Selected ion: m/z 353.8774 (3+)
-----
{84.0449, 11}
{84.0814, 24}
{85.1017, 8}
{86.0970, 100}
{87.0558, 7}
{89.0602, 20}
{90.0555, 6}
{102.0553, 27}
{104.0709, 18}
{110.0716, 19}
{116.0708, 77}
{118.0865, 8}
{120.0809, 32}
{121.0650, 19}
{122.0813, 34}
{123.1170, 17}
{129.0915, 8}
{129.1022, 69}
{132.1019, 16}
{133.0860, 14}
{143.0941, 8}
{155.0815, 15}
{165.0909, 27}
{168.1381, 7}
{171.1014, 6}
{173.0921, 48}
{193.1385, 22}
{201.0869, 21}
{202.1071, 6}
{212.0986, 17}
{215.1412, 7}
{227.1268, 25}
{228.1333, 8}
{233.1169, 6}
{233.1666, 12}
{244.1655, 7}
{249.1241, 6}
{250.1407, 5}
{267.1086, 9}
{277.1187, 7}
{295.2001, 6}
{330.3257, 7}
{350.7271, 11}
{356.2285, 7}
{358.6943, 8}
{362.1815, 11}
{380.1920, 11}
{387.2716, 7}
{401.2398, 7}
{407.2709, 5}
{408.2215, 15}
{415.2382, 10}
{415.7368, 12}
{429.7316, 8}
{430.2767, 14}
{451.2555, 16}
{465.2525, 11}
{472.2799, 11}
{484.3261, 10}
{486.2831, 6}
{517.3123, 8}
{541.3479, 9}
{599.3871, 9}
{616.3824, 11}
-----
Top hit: AEFLKQVKP
ID confidence: 95%
Formula: C50H82N12O13 | Error: -1.9 ppm | Cleavages seen: 4 of 8 | Protein match: T-complex protein 1 subunit eta (CCT7, Q99832) | Residues: 102-110 | Precursor neutral mass: 1058.610 Da | Residues whose order the peaks leave open: A1-E2, F3-L4, K5-V7
Annotated peaks: 86.0970 [imm. L/I] | 116.0708 [y(1)] | 173.0921 [a(2)] | 120.0809 [imm. F] | 102.0553 [imm. E] | 84.0814 [imm. K-17] | 201.0869 [b(2)] | 430.2767 [y(7)^2] | 84.0449 [imm. E-18] | 484.3261 [int. KQVK] | 599.3871 [y(5)] | 517.3123 [int. FLKQ] | 356.2285 [int. KQV] | 244.1655 [y(2)] | 486.2831 [y(8)-17^2]

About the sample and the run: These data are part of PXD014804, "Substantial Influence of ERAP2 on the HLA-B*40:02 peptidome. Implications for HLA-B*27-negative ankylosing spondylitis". The sample material stems from Homo sapiens. The sample: strain: HMy2.C1R transfected with HLA-B*40:02; material: B lymphoblastoid cells; extract: HLA class I-bound peptides (W6/32 immunoaffinity, acid elution). Enzyme: none (no digestion step). Which instrument and fragmentation? Q Exactive and HCD.